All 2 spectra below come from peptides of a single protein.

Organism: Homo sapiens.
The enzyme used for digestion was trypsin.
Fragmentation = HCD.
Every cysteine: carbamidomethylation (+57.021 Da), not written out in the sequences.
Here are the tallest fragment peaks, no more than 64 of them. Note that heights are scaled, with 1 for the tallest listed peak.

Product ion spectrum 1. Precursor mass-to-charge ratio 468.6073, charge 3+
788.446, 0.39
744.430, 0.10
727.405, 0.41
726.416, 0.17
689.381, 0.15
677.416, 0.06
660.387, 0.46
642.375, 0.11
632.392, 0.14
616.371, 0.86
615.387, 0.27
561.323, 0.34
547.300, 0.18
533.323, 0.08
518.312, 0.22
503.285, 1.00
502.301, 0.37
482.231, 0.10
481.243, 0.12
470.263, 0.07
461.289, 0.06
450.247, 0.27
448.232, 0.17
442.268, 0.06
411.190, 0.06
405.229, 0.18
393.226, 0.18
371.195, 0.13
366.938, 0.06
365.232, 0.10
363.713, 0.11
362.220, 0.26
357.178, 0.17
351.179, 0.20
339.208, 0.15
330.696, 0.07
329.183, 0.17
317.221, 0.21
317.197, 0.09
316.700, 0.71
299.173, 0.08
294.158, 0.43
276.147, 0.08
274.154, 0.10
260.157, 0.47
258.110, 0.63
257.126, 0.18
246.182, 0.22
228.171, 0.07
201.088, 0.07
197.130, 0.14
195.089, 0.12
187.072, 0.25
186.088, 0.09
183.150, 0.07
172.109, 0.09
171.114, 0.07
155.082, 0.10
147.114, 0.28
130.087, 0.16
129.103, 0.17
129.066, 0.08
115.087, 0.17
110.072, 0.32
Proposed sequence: VGHVGPLQIGQ(deam)AVK
ID confidence: 99%
Not ruled out: none in contention
Assignments: 503.285 y_5; 616.371 y_6; 258.110 internal GQ(deam)A; 660.387 b_7; 294.158 b_3; 727.405 y_7-NH3; 788.446 b_8; 110.072 imm(H); 147.114 y_1; 450.247 b_5; 187.072 internal GQ(deam); 246.182 y_2; 317.221 y_3; 351.179 internal GHVG; 393.226 b_4; 547.300 b_6; 357.178 internal GQ(deam)AV; 129.103 a_2; 130.087 y_1-NH3; 632.392 a_7; 371.195 internal IGQ(deam)A; 195.089 internal GH; 642.375 b_7-H2O; 274.154 b_6 2+; 365.232 a_4; 744.430 y_7; 155.082 internal GP; 276.147 b_3-H2O; 299.173 internal QIG; 330.696 b_7 2+; 201.088 internal Q(deam)A; 228.171 y_2-H2O; 171.114 internal IG; 442.268 b_9-H2O 2+

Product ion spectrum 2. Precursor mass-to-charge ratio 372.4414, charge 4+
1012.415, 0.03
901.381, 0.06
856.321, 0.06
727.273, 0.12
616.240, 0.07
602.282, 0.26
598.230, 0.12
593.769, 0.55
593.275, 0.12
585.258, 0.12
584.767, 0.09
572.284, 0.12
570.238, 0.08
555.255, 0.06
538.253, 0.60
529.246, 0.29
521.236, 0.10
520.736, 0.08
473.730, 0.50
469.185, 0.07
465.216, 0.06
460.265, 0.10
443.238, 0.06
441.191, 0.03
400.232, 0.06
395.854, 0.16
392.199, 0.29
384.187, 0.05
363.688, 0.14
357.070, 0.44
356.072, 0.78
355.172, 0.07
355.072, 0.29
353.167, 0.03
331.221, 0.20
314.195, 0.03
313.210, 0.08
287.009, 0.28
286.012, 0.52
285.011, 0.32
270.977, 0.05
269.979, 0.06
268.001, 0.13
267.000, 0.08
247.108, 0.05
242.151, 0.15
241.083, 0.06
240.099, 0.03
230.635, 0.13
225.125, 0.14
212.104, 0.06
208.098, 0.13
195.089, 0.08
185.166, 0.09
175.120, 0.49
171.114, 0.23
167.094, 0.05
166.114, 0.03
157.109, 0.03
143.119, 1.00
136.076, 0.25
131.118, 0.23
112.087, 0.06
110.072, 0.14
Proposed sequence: AVLQEYGHEERR
ID confidence: 99%
Not ruled out: none in contention
Assignments: 143.119 a_2; 538.253 y_8 2+; 593.769 y_9-NH3 2+; 473.730 y_7 2+; 175.120 y_1; 529.246 y_8-H2O 2+; 392.199 y_6 2+; 602.282 y_9 2+; 136.076 imm(Y); 171.114 b_2; 331.221 y_2; 242.151 internal LQ; 110.072 imm(H); 363.688 y_5 2+; 230.635 y_3 2+; 593.275 y_9-H2O 2+; 572.284 y_4-NH3; 460.265 y_3; 195.089 internal GH; 313.210 y_2-H2O; 355.172 y_5-NH3 2+; 112.087 imm(R-NH3); 465.216 y_7-NH3 2+; 443.238 y_3-NH3; 167.094 internal GH-CO; 166.114 y_2 2+; 157.109 y_1-H2O; 314.195 y_2-NH3

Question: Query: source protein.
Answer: E3 ubiquitin-protein ligase TRIM32 (TRIM32, Q13049).

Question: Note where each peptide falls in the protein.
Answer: AVLQEYGHEERR (183-194), VGHVGPLQIGQAVK (283-296).

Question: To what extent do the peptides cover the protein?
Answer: 26 of 653 residues, which is 4%.